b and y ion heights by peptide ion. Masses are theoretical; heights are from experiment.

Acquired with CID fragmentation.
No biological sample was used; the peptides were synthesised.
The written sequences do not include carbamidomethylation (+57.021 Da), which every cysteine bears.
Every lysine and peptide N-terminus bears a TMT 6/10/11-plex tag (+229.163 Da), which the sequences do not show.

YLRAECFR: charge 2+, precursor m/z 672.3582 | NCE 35
mz 322.187 intens 10 (y2)
mz 367.232 intens 3 (b4++)
mz 393.234 intens 26 (b1)
mz 419.703 intens 3 (y6++)
mz 431.753 intens 26 (b5++)
mz 476.245 intens 5 (y7++)
mz 482.218 intens 100 (y3)
mz 506.318 intens 21 (b2)
mz 511.768 intens 15 (b6++)
mz 585.302 intens 46 (b7++)
mz 611.261 intens 10 (y4)
mz 662.419 intens 23 (b3)
mz 682.298 intens 44 (y5)
mz 733.456 intens 10 (b4)
mz 838.399 intens 8 (y6)
mz 862.498 intens 90 (b5)
mz 951.483 intens 5 (y7)
mz 1022.529 intens 5 (b6)
mz 1169.598 intens 49 (b7)

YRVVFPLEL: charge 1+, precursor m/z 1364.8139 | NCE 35
mz 393.234 intens 1 (b1)
mz 549.335 intens 7 (b2)
mz 618.350 intens 2 (y5)
mz 648.403 intens 4 (b3)
mz 747.471 intens 9 (b4)
mz 894.540 intens 13 (b5)
mz 972.588 intens 4 (y8)
mz 991.593 intens 4 (b6)
mz 1104.677 intens 15 (b7)
mz 1233.719 intens 100 (b8)

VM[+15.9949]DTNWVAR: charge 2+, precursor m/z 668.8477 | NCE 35
mz 246.156 intens 1 (y2)
mz 329.239 intens 12 (b1)
mz 345.224 intens 2 (y3)
mz 431.214 intens 2 (y7++)
mz 476.274 intens 2 (b2)
mz 531.304 intens 3 (y4)
mz 591.301 intens 53 (b3)
mz 645.347 intens 8 (y5)
mz 692.349 intens 2 (b4)
mz 746.394 intens 100 (y6)
mz 806.392 intens 8 (b5)
mz 861.421 intens 6 (y7)
mz 992.471 intens 7 (b6)
mz 1008.457 intens 9 (y8)
mz 1091.539 intens 7 (b7)
mz 1162.576 intens 9 (b8)

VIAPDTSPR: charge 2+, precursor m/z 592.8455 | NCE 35
mz 272.172 intens 3 (y2)
mz 329.239 intens 14 (b1)
mz 359.204 intens 2 (y3)
mz 442.323 intens 15 (b2)
mz 460.251 intens 94 (y4)
mz 513.360 intens 19 (b3)
mz 575.278 intens 2 (y5)
mz 672.331 intens 9 (y6)
mz 725.440 intens 100 (b5)
mz 743.368 intens 11 (y7)
mz 826.487 intens 3 (b6)
mz 856.452 intens 23 (y8)
mz 913.519 intens 9 (b7)
mz 1010.572 intens 1 (b8)

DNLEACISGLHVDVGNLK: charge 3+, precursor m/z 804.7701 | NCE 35
mz 345.197 intens 4 (b1)
mz 376.276 intens 24 (y1)
mz 459.240 intens 3 (b2)
mz 487.298 intens 2 (y7++)
mz 489.360 intens 13 (y2)
mz 555.827 intens 29 (y8++)
mz 572.324 intens 6 (b3)
mz 603.403 intens 14 (y3)
mz 612.369 intens 2 (y9++)
mz 640.880 intens 3 (y10++)
mz 660.424 intens 61 (y4)
mz 684.396 intens 9 (y11++)
mz 701.367 intens 17 (b4)
mz 720.361 intens 100 (b11++)
mz 740.938 intens 7 (y12++)
mz 759.493 intens 35 (y5)
mz 769.895 intens 25 (b12++)
mz 772.404 intens 35 (b5)
mz 820.953 intens 3 (y13++)
mz 827.409 intens 81 (b13++)
mz 856.472 intens 15 (y14++)
mz 874.520 intens 83 (y6)
mz 876.943 intens 29 (b14++)
mz 905.454 intens 8 (b15++)
mz 920.993 intens 2 (y15++)
mz 932.435 intens 16 (b6)
mz 962.475 intens 14 (b16++)
mz 973.588 intens 43 (y7)
mz 977.535 intens 5 (y16++)
mz 1019.017 intens 4 (b17++)
mz 1034.557 intens 4 (y17++)
mz 1045.519 intens 11 (b7)
mz 1110.647 intens 17 (y8)
mz 1132.551 intens 8 (b8)
mz 1189.572 intens 14 (b9)
mz 1280.752 intens 2 (y10)
mz 1302.656 intens 30 (b10)
mz 1367.784 intens 3 (y11)

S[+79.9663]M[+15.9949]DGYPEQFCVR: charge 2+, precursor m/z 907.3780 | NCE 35
mz 274.187 intens 1 (y2)
mz 397.169 intens 4 (b1)
mz 434.218 intens 5 (y3)
mz 544.204 intens 2 (b2)
mz 549.755 intens 1 (y8++)
mz 578.266 intens 1 (y9++)
mz 581.286 intens 5 (y4)
mz 635.780 intens 2 (y10++)
mz 659.231 intens 41 (b3)
mz 709.345 intens 20 (y5)
mz 716.252 intens 6 (b4)
mz 838.388 intens 4 (y6)
mz 879.316 intens 56 (b5)
mz 935.440 intens 67 (y7)
mz 1098.504 intens 8 (y8)
mz 1105.411 intens 8 (b7)
mz 1155.525 intens 100 (y9)
mz 1233.470 intens 4 (b8)
mz 1270.552 intens 5 (y10)
mz 1380.538 intens 4 (b9)
mz 1417.588 intens 6 (y11)
mz 1540.569 intens 3 (b10)
mz 1639.637 intens 4 (b11)